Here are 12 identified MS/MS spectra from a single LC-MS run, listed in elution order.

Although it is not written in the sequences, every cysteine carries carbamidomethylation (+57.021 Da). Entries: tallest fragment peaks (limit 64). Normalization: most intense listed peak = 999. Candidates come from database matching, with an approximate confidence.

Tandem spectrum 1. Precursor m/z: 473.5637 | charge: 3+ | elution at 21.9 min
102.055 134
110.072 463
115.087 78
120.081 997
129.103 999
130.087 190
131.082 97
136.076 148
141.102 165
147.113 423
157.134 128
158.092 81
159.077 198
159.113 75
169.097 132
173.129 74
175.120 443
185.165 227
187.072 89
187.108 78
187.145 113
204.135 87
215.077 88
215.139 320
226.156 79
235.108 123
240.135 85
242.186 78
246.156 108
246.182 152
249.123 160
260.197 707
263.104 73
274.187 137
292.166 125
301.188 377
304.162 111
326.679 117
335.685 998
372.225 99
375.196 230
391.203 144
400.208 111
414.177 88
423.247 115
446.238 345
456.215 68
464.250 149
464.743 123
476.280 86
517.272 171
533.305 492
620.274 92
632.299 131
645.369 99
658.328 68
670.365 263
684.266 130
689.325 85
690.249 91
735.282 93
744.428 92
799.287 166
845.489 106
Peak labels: 175.12: y1, 304.16: y2, 375.20: y3, 446.24: y4, 517.27: y5, 632.30: y6, 658.33: b6, 158.09: y1-NH3, 185.17: a2, 102.06: imm(E)
Interpretation: LVKDSDEDAAAER
Confidence in the match: 0.90
Modified residues: none
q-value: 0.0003

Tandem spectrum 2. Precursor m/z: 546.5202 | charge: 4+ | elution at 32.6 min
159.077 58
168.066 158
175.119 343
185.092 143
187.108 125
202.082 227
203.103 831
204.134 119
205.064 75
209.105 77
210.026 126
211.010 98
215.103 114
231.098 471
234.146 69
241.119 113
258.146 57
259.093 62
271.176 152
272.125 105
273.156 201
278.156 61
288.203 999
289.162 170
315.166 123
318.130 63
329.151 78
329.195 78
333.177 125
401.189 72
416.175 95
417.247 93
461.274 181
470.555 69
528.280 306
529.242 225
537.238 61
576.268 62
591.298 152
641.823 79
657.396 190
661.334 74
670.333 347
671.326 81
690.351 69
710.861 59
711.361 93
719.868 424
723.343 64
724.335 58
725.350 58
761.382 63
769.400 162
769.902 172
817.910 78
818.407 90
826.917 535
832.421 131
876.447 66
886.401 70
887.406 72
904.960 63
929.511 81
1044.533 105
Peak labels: 204.13: y2, 333.18: y3, 461.27: y4, 657.40: y6, 929.51: y9, 1044.53: y10, 591.30: y11++, 641.82: y12++, 670.33: y13++, 719.87: y14++, 769.40: y15++, 826.92: y16++, 876.45: y17++, 904.96: y18++, 231.10: b2, 318.13: b3, 187.11: y2-NH3, 315.17: y3-H2O, 661.33: y13-H2O++, 710.86: y14-H2O++, 711.36: y14-NH3++, 817.91: y16-H2O++, 818.41: y16-NH3++, 203.10: a2, 159.08: internal GT, 202.08: internal SN, 215.10: internal VD, 258.15: internal KE, 272.13: internal GVD, 769.90: y15++ 13C
Interpretation: TESGGVDVVGTHDASNPVKEGK
Confidence in the match: 0.99
Modified residues: none
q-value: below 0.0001

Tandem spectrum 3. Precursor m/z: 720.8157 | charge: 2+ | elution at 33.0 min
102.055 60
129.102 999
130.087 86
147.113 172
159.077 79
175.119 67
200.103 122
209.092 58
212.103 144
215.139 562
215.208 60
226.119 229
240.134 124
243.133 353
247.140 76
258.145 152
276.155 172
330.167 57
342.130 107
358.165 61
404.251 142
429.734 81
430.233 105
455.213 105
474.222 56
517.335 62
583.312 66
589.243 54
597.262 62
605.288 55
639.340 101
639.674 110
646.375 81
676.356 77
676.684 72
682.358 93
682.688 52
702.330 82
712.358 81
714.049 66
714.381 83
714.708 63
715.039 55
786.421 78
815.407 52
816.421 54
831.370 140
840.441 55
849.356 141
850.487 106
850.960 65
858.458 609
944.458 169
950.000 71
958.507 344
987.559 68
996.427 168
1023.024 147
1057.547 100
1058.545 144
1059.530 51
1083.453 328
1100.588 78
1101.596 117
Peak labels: 175.12: y1, 605.29: y5, 849.36: y7, 996.43: y8, 1083.45: y9, 159.08: b2, 597.26: y10-H2O++, 212.10: b3-H2O, 102.06: imm(E)
Interpretation: GTAQSFEDEEATR
Confidence in the match: 0.90
Modified residues: none
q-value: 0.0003
Likely co-fragmented peptide: IESEKEDLINKPDEIKEK, 3+, precursor 719.71. Ions: 147.11: y1, 243.13: b2, 276.16: y2, 330.17: b3, 404.25: y3, 517.34: y4, 646.38: y5, 831.37: b7, 858.46: y7, 944.46: b8, 1057.55: b9, 1100.59: y9

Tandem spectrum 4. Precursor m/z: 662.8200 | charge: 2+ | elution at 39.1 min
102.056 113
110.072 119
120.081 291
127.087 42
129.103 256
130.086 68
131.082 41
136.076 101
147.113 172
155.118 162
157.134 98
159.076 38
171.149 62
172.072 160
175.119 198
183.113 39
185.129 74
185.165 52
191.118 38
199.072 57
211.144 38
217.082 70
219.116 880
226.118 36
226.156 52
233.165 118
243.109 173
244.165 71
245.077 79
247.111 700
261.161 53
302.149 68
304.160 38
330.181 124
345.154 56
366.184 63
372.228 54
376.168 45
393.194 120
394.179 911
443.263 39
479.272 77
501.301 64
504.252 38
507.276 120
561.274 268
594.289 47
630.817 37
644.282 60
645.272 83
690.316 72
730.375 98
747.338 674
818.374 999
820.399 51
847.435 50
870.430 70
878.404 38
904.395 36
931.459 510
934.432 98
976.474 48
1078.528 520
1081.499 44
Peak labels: 175.12: y1, 504.25: y6, 561.27: y7, 690.32: y8, 747.34: y9, 818.37: y10, 931.46: y11, 1078.53: y12, 247.11: b2, 394.18: b3, 878.40: b9, 302.15: y3-NH3, 183.11: b2-CH4SO, 330.18: b3-CH4SO, 376.17: b3-H2O, 443.26: b4-CH4SO, 219.12: a2, 366.18: a3, 630.82: prec-CH4SO++, 157.13: internal IA-CO, 172.07: internal GGG, 185.13: internal IA, 233.17: internal FI-CO, 243.11: internal GGGA, 261.16: internal FI, 102.06: imm(E), 120.08: imm(F)
Interpretation: M[Oxidation]VFIAGEGGGAGSR
Confidence in the match: 0.99
Modified residues: oxidation on M1
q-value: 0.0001

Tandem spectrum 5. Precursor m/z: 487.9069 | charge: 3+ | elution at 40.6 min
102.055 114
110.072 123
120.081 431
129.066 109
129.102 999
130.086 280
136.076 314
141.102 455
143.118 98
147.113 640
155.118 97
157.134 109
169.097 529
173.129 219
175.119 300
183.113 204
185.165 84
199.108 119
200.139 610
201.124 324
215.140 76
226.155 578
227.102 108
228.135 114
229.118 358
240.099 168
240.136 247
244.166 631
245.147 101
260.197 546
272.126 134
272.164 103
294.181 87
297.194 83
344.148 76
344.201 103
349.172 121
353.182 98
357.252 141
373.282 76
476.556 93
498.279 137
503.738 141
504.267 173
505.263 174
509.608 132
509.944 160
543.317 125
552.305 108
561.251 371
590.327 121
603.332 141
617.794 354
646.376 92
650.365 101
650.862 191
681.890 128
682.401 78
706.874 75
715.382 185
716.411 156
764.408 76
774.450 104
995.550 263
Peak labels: 147.11: y1, 349.17: y3, 505.26: y5, 503.74: y9++, 561.25: y10++, 617.79: y11++, 228.14: b2, 129.10: y1-H2O, 130.09: y1-NH3, 200.14: a2, 344.15: internal LDD, 102.06: imm(E)
Interpretation: NLLDDEEKGVSDK
Confidence in the match: 0.99
Modified residues: none
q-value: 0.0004

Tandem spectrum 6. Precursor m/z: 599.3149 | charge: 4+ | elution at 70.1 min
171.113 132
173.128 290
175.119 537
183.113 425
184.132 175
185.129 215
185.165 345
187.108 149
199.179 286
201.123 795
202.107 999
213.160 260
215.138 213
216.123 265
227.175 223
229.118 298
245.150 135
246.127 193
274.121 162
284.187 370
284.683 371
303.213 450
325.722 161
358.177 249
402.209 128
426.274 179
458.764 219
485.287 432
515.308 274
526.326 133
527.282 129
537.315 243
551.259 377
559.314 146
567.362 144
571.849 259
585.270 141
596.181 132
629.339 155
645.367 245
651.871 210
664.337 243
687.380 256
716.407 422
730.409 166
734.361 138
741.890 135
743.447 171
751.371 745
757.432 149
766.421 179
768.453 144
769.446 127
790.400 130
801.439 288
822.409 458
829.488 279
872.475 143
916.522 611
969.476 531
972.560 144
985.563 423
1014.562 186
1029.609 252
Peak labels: 175.12: y1, 303.21: y2, 645.37: y5, 716.41: y6, 829.49: y7, 916.52: y8, 458.76: y8++, 1029.61: y9, 515.31: y9++, 571.85: y10++, 651.87: y11++, 687.38: y12++, 766.42: y14++, 734.36: b6
Interpretation: FKELSEEGTACLLSLANIDKR
Confidence in the match: 0.99
Modified residues: only the fixed ones
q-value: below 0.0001

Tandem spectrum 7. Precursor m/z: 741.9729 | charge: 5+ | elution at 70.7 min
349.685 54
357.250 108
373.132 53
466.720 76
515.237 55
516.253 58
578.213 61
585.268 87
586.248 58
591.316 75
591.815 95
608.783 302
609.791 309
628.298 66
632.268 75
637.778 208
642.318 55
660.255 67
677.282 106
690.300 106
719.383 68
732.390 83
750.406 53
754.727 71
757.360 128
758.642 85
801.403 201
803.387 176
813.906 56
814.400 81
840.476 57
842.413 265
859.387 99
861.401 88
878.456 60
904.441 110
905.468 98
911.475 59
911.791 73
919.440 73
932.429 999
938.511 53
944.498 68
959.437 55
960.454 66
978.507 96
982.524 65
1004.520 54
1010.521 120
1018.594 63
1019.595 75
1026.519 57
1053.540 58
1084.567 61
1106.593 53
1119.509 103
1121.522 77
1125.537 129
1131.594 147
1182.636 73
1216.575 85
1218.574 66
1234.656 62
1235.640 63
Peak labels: 585.27: y5, 842.41: y7, 1026.52: y9, 642.32: y11++, 757.36: y13++, 813.91: y14++, 1131.59: y21++, 754.73: y21+++, 878.46: y24+++, 911.48: y25+++, 944.50: y26+++, 1010.52: y28+++, 578.21: b5, 677.28: b6, 660.26: b6-NH3, 814.40: y14++ 13C
Interpretation: ADYNNVPTVVFSHPPIGTIGLTEEQAIKEHGEDK
Confidence in the match: 0.90
Modified residues: none
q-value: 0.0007

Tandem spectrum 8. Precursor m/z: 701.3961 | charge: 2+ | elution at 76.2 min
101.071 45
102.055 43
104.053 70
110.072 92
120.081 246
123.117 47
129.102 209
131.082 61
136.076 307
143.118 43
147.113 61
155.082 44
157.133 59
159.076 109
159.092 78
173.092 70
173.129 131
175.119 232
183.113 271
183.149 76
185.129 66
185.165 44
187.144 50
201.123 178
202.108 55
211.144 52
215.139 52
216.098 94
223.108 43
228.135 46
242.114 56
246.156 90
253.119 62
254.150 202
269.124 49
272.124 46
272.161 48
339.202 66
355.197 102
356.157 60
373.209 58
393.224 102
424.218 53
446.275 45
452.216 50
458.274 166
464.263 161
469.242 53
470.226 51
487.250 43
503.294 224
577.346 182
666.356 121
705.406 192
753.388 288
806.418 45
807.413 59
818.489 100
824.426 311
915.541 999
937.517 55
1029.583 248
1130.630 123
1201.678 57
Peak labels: 175.12: y1, 246.16: y2, 393.22: y3, 464.26: y4, 577.35: y5, 705.41: y6, 818.49: y7, 915.54: y8, 458.27: y8++, 1029.58: y9, 1130.63: y10, 1201.68: y11, 201.12: b2, 272.16: b3, 373.21: b4, 487.25: b5, 183.11: b2-H2O, 254.15: b3-H2O, 355.20: b4-H2O, 469.24: b5-H2O, 470.23: b5-NH3, 173.13: a2, 131.08: internal SA-CO, 155.08: internal AT-H2O, 157.13: internal LA-CO, 159.08: internal SA, 173.09: internal AT, 183.15: internal PL-CO, 185.13: internal LA, 211.14: internal PL, 216.10: internal TN, 339.20: internal PLQ, 101.07: imm(Q), 120.08: imm(F)
Interpretation: LSATNPLQLAFAR
Confidence in the match: 0.99
Modified residues: none
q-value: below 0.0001
Likely co-fragmented peptide: YKDGVMLAADTLASYGSLAR, 3+, precursor 701.36. Ions: 446.28: y4, 503.29: y5, 666.36: y6, 753.39: y7, 824.43: y8, 937.52: y9

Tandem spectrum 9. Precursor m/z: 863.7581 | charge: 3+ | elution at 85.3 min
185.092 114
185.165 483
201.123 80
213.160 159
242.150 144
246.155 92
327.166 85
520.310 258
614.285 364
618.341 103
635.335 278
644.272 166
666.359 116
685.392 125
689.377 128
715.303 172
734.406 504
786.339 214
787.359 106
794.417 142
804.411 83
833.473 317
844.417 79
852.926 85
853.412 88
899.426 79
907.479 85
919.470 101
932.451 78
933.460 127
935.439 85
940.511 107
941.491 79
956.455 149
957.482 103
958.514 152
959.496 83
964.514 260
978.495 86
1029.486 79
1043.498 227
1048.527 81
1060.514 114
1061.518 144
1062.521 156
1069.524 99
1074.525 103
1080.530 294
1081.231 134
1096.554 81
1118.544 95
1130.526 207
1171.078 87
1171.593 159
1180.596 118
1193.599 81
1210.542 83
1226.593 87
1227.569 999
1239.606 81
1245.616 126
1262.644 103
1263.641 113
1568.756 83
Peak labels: 644.27: y5, 715.30: y6, 786.34: y7, 899.43: y8, 956.46: y9, 1043.50: y10, 1130.53: y11, 1227.57: y12, 614.29: y12++, 685.39: b7, 958.51: b10, 1263.64: b13, 1210.54: y12-NH3, 1171.08: y23-NH3++, 327.17: b4-H2O, 940.51: b10-H2O, 941.49: b10-NH3, 1245.62: b13-H2O, 242.15: internal GLA
Interpretation: SGSIINISSVSSMVPSSGLAAYCSSK
Confidence in the match: 0.90
Modified residues: only the fixed ones
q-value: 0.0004
Likely co-fragmented peptide: VINDNFGIKEALMTTVHAMTATQMVVDGTSKK, 4+, precursor 863.44. Ions: 213.16: b2, 520.31: y5, 635.34: y6, 734.41: y7, 833.47: y8, 964.51: y9

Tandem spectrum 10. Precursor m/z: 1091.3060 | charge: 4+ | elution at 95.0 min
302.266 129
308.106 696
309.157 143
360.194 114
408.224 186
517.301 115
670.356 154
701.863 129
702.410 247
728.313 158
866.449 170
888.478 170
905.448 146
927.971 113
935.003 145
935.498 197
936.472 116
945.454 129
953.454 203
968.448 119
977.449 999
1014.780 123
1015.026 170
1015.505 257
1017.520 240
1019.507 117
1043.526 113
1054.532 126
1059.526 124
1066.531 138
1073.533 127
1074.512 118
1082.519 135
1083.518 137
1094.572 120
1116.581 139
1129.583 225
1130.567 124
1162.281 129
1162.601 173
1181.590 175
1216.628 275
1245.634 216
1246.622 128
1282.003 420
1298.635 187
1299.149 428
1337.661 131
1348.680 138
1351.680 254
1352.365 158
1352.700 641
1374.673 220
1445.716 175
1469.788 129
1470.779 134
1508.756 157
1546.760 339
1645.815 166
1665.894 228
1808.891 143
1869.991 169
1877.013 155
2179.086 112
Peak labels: 517.30: y4, 702.41: y6, 888.48: y8, 1017.52: y9, 1116.58: y10, 1245.63: y11, 1374.67: y12, 1445.72: y13, 1546.76: y14, 1645.82: y15, 1808.89: y16, 2179.09: y20, 1162.28: y32+++, 1216.63: y33+++, 1282.00: y35+++, 1352.37: y37+++, 1054.53: y38++++, 308.11: b2, 977.45: b8, 1337.66: y25-H2O++, 309.16: internal PNP, 360.19: internal PVY, 408.22: internal PNPV, 670.36: internal PNPVYV, 1352.70: y37+++ 13C
Interpretation: FCPNPVYVIIDVRPDVEGIPTTAYVTAEEVEADGKEIQK
Confidence in the match: 0.90
Modified residues: only the fixed ones
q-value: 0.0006

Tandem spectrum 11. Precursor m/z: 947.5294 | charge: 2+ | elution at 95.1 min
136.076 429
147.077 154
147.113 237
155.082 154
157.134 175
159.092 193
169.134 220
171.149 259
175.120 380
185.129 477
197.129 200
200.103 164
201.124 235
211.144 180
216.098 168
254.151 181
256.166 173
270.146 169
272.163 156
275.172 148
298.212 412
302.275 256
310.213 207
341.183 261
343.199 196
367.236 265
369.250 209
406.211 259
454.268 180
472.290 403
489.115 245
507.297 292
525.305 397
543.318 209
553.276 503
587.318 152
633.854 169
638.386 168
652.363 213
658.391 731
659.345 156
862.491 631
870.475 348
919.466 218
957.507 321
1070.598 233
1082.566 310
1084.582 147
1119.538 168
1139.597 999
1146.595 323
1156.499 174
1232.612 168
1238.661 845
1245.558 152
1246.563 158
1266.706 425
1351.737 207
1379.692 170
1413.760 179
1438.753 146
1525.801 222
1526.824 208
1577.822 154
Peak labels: 147.11: y1, 275.17: y3, 406.21: y4, 553.28: y5, 862.49: y8, 1082.57: y10, 1139.60: y11, 1238.66: y12, 1351.74: y13, 1438.75: y14, 1525.80: y15, 185.13: b2, 298.21: b3, 369.25: b4, 543.32: b6, 201.12: y2-NH3, 525.31: b6-H2O, 638.39: b7-H2O, 157.13: a2, 211.14: internal PL, 254.15: internal IAS-H2O, 256.17: internal AIA, 272.16: internal IAS, 310.21: internal PLV, 343.20: internal AIAS, 136.08: imm(Y)
Interpretation: LAIASSIVGGYPLVFMGAK
Confidence in the match: 0.99
Modified residues: none
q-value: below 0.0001

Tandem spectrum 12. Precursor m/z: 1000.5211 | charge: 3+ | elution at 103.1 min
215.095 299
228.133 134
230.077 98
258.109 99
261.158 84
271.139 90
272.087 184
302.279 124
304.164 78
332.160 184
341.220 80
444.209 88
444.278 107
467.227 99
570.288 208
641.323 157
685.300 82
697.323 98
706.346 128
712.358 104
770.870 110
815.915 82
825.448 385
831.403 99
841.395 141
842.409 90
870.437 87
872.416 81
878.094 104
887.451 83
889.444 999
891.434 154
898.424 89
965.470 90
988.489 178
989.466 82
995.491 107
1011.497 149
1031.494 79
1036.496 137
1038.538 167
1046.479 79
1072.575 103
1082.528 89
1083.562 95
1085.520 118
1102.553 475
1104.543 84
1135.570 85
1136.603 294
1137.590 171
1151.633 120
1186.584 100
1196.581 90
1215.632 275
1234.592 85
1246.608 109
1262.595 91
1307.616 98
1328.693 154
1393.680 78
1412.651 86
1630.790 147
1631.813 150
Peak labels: 889.44: y7, 1102.55: y9, 1215.63: y10, 271.14: b3, 570.29: b6, 641.32: b7, 712.36: b8, 841.40: b9, 898.42: b10, 1011.50: b11, 825.45: y7-CH4SO, 872.42: y7-NH3, 1085.52: y9-NH3, 1151.63: y10-CH4SO, 1307.62: b14-NH3, 1393.68: b15-H2O, 258.11: internal ADA
Interpretation: AQADALAAEGIQANSFLLLNVPDEM[Oxidation]LIR
Confidence in the match: 0.90
Modified residues: oxidation on M25
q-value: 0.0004

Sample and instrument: The sample originates from Ectocarpus siliculosus. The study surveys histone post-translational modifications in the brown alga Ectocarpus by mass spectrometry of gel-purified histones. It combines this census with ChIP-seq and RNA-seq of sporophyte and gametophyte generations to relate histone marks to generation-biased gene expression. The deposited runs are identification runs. Sample details: strain: Ec32; material: histones from isolated nuclei; extract: acid-extracted histones, SDS-PAGE gel band, protease digest. The digestion used trypsin. Fragment spectra were generated by HCD and measured on Q Exactive HF-X.